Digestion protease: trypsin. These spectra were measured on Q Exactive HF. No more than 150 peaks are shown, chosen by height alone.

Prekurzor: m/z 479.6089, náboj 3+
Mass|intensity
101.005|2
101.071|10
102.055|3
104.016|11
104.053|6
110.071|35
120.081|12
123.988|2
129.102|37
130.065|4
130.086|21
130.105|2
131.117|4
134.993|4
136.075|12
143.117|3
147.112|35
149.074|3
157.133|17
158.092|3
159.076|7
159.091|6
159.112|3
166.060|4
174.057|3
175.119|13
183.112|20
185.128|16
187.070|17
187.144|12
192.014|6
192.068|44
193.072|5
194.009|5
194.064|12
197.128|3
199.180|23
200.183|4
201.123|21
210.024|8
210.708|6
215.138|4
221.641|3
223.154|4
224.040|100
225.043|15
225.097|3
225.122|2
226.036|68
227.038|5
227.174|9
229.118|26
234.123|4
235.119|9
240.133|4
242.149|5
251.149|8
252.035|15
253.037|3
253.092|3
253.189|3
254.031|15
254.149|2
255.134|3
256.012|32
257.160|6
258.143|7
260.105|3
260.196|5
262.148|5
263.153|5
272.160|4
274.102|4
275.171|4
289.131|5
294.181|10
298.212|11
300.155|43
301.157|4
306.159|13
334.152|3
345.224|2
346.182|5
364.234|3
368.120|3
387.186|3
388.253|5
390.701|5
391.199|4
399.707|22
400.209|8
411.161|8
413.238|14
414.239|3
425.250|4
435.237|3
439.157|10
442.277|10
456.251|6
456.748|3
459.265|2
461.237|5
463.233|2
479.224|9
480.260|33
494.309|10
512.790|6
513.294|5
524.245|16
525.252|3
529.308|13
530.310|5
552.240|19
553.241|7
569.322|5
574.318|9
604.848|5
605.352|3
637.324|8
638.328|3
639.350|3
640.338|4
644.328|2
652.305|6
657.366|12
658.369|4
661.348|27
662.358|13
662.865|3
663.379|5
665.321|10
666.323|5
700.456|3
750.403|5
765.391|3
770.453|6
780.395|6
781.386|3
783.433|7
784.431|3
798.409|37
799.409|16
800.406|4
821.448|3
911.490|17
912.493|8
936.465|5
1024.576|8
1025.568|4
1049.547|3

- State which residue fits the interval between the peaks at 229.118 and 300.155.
  A difference of 71.037 is observed; it matches alanine (A), residue mass 71.037.

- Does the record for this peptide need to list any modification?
  No, none to report.

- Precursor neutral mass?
  1435.805 Da, obtained as 3 × (m/z − 1.00728).

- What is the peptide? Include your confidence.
  LDALLIHSGELQK
P(correct): 0.99
Other contenders: none found

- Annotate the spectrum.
  y1 147.112, y2 275.171, y3 388.253, y5 574.318, y6 661.348, y7 798.409, y7++ 399.707, y8 911.490, y8++ 456.251, y9 1024.576, y9++ 512.790, y11++ 604.848, b2 229.118, b3 300.155, b4 413.238, y1-H2O 129.102, y1-NH3 130.086, y2-H2O 257.160, y2-NH3 258.143, y6-NH3 644.328, y7-H2O 780.395, y7-NH3 781.386, y7-H2O++ 390.701, a2 201.123, a3 272.160, int SGE 274.102, int ALL 298.212, int LIH 364.234, int SGEL 387.186, int HSGE 411.161, Imm-Q 101.071, Imm-E 102.055, Imm-H 110.071, y1-H2O isotope 130.105, b3 isotope 301.157, y7-H2O++ isotope 391.199, y7++ isotope 400.209, b4 isotope 414.239, y8++ isotope 456.748, y9++ isotope 513.294, y11++ isotope 605.352, y6 isotope 662.358, y7 isotope 799.409, y7 2nd isotope 800.406, y8 isotope 912.493

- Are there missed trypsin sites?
  Missed sites: 0.

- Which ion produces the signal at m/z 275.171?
  At m/z 275.171: y2, corresponding to the last 2 residues (QK), charge 1+.